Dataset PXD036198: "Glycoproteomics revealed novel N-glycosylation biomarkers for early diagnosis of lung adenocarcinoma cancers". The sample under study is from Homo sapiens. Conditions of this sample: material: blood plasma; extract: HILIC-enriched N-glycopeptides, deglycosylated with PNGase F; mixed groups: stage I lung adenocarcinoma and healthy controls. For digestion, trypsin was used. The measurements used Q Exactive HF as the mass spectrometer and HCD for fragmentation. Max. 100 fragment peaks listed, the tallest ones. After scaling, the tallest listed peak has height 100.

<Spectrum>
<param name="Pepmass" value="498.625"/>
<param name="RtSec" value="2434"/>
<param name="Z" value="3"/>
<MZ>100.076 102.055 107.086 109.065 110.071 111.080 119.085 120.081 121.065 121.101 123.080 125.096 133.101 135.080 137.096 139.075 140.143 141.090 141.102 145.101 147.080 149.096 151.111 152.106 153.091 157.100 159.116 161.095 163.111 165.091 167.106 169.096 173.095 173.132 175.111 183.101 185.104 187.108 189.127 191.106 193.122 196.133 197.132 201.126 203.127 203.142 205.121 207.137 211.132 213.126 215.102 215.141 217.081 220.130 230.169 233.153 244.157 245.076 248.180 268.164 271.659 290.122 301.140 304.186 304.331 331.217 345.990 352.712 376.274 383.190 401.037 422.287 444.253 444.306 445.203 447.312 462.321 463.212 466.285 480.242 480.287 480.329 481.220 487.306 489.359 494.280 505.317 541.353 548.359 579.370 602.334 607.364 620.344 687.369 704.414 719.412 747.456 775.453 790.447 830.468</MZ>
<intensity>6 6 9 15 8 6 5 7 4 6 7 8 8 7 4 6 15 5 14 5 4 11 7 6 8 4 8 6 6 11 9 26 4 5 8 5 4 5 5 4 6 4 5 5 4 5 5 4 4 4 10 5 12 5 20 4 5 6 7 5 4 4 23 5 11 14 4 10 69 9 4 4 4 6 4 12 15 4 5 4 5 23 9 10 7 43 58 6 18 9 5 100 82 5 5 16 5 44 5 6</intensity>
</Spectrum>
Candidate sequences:
1. [+229.1629]-TYLPAVDEK[+229.1629] - very high
Monoisotopic mass: 1492.8543 Da
Backbone bonds with an ion: 8 of 8
From protein: Apolipoprotein C-II (APOC2, P02655)
Neutral mass: 1492.853 Da
Assignments: [(376.274, "y1"), (505.317, "y2"), (620.344, "y3"), (719.412, "y4"), (790.447, "y5"), (444.253, "y6^2+"), (331.217, "b1"), (494.280, "b2"), (607.364, "b3"), (704.414, "b4"), (775.453, "b5"), (487.306, "y2-H2O"), (244.157, "y2-H2O^2+"), (602.334, "y3-H2O"), (466.285, "a2"), (579.370, "a3"), (747.456, "a5"), (141.102, "internal PA-CO"), (169.096, "internal PA"), (187.108, "internal VD-CO"), (215.102, "internal VD"), (217.081, "internal DE-CO"), (245.076, "internal DE"), (268.164, "internal PAV"), (383.190, "internal PAVD"), (102.055, "imm. E"), (230.169, "intact tag")]